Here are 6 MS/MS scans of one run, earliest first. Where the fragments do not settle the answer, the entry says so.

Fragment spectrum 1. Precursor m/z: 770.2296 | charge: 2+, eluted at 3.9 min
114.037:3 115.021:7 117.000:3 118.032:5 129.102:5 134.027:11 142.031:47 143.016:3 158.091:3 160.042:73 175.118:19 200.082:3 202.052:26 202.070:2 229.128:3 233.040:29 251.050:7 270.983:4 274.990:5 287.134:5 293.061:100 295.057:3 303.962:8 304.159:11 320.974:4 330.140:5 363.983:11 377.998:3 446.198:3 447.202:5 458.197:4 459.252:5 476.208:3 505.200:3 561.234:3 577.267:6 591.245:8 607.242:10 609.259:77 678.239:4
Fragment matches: nothing assigned
Rank 1: no peptide assigned

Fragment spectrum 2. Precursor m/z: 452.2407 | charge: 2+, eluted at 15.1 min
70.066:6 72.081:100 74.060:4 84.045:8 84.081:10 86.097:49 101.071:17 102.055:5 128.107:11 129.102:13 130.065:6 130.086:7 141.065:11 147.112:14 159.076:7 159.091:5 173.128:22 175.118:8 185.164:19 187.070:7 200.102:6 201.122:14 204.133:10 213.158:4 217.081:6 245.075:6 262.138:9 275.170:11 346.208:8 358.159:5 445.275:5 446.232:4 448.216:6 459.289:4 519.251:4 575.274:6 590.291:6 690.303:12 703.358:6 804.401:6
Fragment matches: 147.11: y1; 204.13: y2; 275.17: y3; 346.21: y4; 459.29: y5; 703.36: y7; 804.40: y8; 201.12: b2; 129.10: y1-H2O; 130.09: y1-NH3; 173.13: a2; 200.10: int AAG; 217.08: int TD; 245.08: int DE; 358.16: int DEL; 72.08: immonium V; 74.06: immonium T; 84.05: immonium E-H2O; 84.08: immonium K-NH3; 86.10: immonium L/I; 102.06: immonium E
Rank 1: VTDELAAGK
Conf.: secure, 98%
Not ruled out: nothing close

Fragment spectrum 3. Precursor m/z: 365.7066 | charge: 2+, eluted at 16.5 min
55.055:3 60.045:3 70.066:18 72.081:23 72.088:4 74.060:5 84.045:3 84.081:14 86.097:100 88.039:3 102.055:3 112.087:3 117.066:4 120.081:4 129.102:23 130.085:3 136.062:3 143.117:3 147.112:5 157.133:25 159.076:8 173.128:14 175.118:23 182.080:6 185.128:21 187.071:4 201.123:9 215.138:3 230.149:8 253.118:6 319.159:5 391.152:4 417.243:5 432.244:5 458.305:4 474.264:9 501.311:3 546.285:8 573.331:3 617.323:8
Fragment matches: 147.11: y1; 417.24: y4; 546.29: y5; 185.13: b2; 129.10: y1-H2O; 130.09: y1-NH3; 157.13: a2; 84.05: immonium E-H2O; 84.08: immonium K-NH3; 86.10: immonium L/I; 102.06: immonium E
Rank 1: AIEAAQK
Conf.: outside chance, 30%
Not ruled out: nothing close

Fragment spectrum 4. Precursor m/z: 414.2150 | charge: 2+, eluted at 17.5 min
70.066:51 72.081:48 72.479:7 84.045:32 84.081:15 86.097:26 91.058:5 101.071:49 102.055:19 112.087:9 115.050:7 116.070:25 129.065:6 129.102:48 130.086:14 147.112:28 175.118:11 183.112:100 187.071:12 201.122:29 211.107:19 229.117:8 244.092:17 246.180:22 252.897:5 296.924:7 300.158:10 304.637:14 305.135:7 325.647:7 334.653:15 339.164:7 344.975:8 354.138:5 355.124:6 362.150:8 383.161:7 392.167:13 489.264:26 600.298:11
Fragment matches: 147.11: y1; 246.18: y2; 489.26: y5; 211.11: b2; 339.16: b3; 129.10: y1-H2O; 130.09: y1-NH3; 600.30: y6-NH3; 300.16: y6-H2O^2+; 84.05: a1; 183.11: a2; 115.05: int GG; 187.07: int GE; 201.12: int EV-CO; 229.12: int EV; 244.09: int GGE; 72.08: immonium V; 84.08: immonium K-NH3; 101.07: immonium Q; 102.06: immonium E
Rank 1: [-17.0265]-QVQGGEVK
Conf.: uncertain, 60%
Not ruled out: nothing close

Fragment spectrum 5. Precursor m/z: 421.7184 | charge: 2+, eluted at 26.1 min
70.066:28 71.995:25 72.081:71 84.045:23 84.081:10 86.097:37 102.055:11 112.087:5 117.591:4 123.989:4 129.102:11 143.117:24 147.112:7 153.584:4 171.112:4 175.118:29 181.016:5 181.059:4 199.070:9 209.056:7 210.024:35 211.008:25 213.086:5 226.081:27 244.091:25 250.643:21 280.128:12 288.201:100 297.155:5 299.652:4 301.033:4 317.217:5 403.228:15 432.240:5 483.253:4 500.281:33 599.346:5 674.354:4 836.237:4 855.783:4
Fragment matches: 175.12: y1; 288.20: y2; 403.23: y3; 500.28: y4; 250.64: y4^2+; 599.35: y5; 244.09: b2; 483.25: y4-NH3; 226.08: b2-H2O; 102.06: a1; 213.09: int PD; 70.07: immonium P; 72.08: immonium V; 84.05: immonium E-H2O; 86.10: immonium L/I; 112.09: immonium R-NH3
Rank 1: ENVPDLR
Conf.: probable, 85%
Not ruled out: nothing close

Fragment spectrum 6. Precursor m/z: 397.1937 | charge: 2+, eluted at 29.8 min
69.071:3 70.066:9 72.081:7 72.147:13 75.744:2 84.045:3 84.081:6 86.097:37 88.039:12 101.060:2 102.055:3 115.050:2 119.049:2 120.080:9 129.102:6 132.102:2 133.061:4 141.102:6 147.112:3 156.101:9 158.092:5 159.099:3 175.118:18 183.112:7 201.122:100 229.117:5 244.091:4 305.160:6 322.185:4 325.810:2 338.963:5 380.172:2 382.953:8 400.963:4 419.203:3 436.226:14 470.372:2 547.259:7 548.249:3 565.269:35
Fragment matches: nothing assigned
Rank 1: no reliable match

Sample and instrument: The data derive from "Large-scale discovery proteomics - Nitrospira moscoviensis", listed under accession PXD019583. Biological source: Nitrospira moscoviensis. Recorded for this sample: run type: fraction series; strain: M-1; genome: NZ_CP011801.1; material: cells; medium: NOB mineral salts medium with nitrite; setting: membrane bioreactor, steady state; extract: soluble protein fraction, high pH reversed-phase fractionated; fraction: high pH fraction 1. Protein cleavage by trypsin. The experiment used Q Exactive as its mass spectrometer.